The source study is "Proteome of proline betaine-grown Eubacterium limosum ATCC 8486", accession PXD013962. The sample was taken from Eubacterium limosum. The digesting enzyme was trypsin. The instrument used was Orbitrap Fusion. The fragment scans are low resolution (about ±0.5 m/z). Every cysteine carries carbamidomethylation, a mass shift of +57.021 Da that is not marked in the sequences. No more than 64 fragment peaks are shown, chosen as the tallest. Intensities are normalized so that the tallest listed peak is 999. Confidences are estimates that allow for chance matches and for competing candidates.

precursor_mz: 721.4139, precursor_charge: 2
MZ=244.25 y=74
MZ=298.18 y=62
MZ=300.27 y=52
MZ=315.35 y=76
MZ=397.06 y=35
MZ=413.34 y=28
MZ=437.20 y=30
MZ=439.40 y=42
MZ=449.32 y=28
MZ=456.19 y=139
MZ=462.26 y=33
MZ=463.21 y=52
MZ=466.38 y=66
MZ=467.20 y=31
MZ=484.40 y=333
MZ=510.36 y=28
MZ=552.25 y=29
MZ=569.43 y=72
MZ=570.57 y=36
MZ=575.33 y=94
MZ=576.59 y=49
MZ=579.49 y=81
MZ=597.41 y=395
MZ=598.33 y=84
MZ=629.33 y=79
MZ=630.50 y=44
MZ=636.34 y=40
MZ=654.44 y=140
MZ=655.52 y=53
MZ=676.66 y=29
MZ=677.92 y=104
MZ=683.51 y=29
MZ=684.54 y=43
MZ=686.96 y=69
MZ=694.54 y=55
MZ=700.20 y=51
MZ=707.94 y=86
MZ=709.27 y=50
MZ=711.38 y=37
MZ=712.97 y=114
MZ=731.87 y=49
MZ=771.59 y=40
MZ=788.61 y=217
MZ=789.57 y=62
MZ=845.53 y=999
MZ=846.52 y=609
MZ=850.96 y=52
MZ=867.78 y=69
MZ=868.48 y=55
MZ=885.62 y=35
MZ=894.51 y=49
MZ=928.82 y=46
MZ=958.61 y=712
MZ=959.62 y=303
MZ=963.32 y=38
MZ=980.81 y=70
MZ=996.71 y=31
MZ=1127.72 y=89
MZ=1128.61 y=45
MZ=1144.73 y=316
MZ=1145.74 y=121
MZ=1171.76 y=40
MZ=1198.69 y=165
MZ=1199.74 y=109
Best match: SPLWIGGGVIFAPK (almost certain, 99%)
Calculated monoisotopic mass: 1440.8129 Da
Precursor error: +0.2 ppm
Intensity explained: 77%
Bonds covered: 10 of 13
Protein match: Large ribosomal subunit protein uL4 (rplD, A0AAC9W202)
Location: 80-93
Protein's organism: Eubacterium limosum
Stretches of unproven order: P2-L3, G8-V9, P13-K14
Peak labels: y2 (244.25) | y3 (315.35) | a4 (456.19) | y4 (462.26) | b4-H2O (466.38) | b4 (484.40) | a5 (569.43) | y5 (575.33) | b5-H2O (579.49) | b5 (597.41) | b5 13C (598.33) | b6-H2O (636.34) | b6 (654.44) | b6 13C (655.52) | y13 2+ (677.92) | a7 (683.51) | b7 (711.38) | y8-NH3 (771.59) | y8 (788.61) | y8 13C (789.57) | y9 (845.53) | y9 13C (846.52) | y10 (958.61) | y10 13C (959.62) | b11 (1127.72) | b11 13C (1128.61) | y11 (1144.73) | y11 13C (1145.74) | b12 (1198.69) | b12 13C (1199.74)